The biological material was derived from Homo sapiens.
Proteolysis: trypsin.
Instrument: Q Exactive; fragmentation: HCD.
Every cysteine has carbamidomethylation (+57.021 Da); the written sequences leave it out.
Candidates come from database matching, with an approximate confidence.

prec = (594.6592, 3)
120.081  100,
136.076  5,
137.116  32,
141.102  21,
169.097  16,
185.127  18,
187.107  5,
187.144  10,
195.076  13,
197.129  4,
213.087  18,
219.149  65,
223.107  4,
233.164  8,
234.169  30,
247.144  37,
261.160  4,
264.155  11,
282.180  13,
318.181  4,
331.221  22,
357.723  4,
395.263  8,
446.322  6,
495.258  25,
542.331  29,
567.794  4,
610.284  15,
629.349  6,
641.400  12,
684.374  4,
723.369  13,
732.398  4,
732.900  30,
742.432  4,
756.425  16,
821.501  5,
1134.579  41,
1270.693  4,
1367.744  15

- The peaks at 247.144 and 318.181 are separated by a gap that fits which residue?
  A difference of 71.037 is observed; it matches alanine (A), residue mass 71.037.

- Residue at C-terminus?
  Arginine (R)

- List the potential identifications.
  VFAPPK(+8.01)PSNILDYFR(+10.01) [99%]

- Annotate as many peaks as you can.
  Imm-F 120.081, Imm-Y 136.076, internal-AP-CO 141.102, internal-AP 169.097, y1 185.127, a2 219.149, internal-PK(+8.01) 234.169, b2 247.144, b3 318.181, internal-PPK(+8.01) 331.221, y3 495.258, y9++ 567.794, y4 610.284, internal-PPK(+8.01)PSN 629.349, y11++ 684.374, y5 723.369, y12++ 732.900, y9 1134.579, y10 1270.693, y11 1367.744

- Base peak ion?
  Ion: Imm-F. m/z: 120.081. Corresponds to the immonium ion of phenylalanine.